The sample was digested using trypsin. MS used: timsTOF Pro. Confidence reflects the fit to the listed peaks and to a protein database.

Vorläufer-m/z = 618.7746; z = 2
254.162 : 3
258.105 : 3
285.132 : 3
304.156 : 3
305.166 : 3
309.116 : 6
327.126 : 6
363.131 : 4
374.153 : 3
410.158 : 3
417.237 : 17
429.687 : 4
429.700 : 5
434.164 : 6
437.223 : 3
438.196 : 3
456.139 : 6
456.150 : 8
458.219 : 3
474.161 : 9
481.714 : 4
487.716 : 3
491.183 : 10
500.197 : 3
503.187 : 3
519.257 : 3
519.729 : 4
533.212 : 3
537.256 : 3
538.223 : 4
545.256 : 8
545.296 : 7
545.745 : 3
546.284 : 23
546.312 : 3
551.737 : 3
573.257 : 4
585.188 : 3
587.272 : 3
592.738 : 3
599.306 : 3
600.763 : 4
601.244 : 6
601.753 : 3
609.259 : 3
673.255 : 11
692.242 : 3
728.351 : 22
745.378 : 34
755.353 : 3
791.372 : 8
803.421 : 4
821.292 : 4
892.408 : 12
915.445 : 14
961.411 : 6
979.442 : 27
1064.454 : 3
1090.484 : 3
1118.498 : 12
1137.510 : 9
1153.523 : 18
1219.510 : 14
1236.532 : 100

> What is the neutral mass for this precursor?
1235.535 Da, i.e. (m/z − 1.00728) × 2.

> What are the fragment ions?
y2 +ER	304.16
y3 +L	417.24
y4 +E	546.28
y6 +QA	745.38
y7 +M(ox)	892.41
y8 +S	979.44
b2 +EQ	258.11
y5-H2O	599.31
y6-NH3	728.35
y7-NH3(2+)	438.20
y8-CH4SO	915.45
y8-H2O	961.41
y8-NH3(2+)	481.71
y9-NH3	1090.48
y9-H2O(2+)	545.26
y9-NH3(2+)	545.75
b3-H2O	327.13
b4-H2O	474.16
b6-H2O	673.26
prec	1236.53
internal-QSM(ox)	363.13
internal-SM(ox)QA	434.16
internal-QSM(ox)Q	491.18

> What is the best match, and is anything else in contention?
EQSM(ox)QAELER
Est. probability: 99%
Next best: nothing close

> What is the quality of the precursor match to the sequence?
Theoretical m/z = 618.7799, thus error = -8.5 ppm.

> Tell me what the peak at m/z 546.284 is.
m/z: 546.284 | Ion: y4 | Description: the last 4 residues (ELER), charge 1+

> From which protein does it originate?
Scaffold attachment factor B (SAFB, A0AAF6DM79), residues 687 to 696.